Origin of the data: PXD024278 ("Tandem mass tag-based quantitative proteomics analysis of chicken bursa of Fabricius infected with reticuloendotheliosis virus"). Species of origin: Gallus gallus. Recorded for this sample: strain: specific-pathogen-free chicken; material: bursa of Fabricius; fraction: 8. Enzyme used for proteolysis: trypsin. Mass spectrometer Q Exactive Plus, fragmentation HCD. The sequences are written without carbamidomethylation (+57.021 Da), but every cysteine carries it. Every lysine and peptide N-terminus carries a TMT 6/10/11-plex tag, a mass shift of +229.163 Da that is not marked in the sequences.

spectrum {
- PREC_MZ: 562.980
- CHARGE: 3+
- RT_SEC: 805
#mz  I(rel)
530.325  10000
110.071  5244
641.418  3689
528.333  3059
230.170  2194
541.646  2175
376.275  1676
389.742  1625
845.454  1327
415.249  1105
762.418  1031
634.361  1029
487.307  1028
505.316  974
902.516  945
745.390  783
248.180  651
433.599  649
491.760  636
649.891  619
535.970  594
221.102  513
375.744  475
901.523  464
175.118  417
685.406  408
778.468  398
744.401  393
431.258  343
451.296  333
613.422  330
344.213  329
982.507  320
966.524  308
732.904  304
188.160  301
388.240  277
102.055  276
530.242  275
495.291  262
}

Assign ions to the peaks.
imm(E)	102.055
imm(H)	110.071
intact tag	230.170
b1+	344.213
y1+	376.275
b5++	389.742
b2+	415.249
y2-H2O+	487.307
y2+	505.316
b3+	528.333
precursor-CH4SO+++	541.646
a4+	613.422
y3+	634.361
b4+	641.418
y4-H2O+	744.401
y4-NH3+	745.390
y4+	762.418
b5+	778.468
y5-CH4SO+	845.454
y6-CH4SO+	982.507

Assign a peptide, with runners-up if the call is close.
{"NALIHM[+15.9949]QEEK": "99%"}

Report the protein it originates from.
Molecule interacting with CasL protein 1 (MICAL1, Q5F3F3), residues 1126 to 1135.

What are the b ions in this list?
b1, b2, b3, b4 and b5.

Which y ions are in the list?
y1, y2, y3 and y4.

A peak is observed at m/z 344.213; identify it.
m/z 344.213 is assigned as b1+, that is, the first residue (N), charge 1+.